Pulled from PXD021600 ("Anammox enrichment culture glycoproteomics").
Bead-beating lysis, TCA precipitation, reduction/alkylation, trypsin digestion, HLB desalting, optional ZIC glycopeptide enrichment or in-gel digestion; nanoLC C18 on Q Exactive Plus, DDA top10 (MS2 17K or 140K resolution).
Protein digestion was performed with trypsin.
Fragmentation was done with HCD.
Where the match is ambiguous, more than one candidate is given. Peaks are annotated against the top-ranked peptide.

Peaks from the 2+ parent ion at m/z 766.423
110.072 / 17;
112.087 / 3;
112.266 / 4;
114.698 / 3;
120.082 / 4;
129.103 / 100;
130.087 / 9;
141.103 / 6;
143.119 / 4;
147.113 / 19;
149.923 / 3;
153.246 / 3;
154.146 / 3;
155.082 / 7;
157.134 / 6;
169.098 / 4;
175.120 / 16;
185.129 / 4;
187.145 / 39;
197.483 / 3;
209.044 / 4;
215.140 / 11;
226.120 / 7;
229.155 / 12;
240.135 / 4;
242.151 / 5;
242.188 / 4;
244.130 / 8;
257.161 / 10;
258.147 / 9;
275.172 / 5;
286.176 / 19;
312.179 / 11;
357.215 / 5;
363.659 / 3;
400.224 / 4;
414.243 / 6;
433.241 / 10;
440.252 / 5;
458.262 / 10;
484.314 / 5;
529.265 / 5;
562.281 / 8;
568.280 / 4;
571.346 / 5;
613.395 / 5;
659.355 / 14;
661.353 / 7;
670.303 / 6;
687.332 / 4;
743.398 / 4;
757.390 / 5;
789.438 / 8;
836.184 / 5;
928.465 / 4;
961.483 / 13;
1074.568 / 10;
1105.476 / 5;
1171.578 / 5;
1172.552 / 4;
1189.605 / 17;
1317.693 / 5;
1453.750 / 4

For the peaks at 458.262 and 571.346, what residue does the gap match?
Between the peaks lies a gap of 113.084, matching leucine or isoleucine (L/I), for which the residue mass is 113.084.

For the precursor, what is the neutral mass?
Take the m/z, subtract 1.00728, multiply what remains by 2, and you get 1530.831 Da.

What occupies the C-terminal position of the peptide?
Lysine, symbol K.

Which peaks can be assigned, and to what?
{"y1 +K": 147.113, "y2 +Q": 275.172, "y4 +SA": 433.241, "y5 +E": 562.281, "y6 +V": 661.353, "y7 +K": 789.438, "y9 +GD": 961.483, "y10 +L": 1074.568, "y11 +D": 1189.605, "y12 +K": 1317.693, "y12(2+)": 659.355, "b2 +TL": 215.140, "b4 +KD": 458.262, "b5 +L": 571.346, "b7 +GD": 743.398, "y1-18": 129.103, "y1-17": 130.087, "y2-18": 257.161, "y2-17": 258.147, "b4-18": 440.252, "a2": 187.145, "int. LKD": 357.215}

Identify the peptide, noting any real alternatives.
TLKDLGDKVESAQK, 0.99

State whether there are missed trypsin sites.
2: after K3 and K8.

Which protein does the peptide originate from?
Chaperone protein DnaK (hsp70, Q1Q6N6, Kuenenia stuttgartiensis), residues 525 to 538.

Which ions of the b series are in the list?
b2, b4, b5 and b7.

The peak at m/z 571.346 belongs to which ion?
The ion b5 accounts for m/z 571.346: the first 5 residues (TLKDL), charge 1+.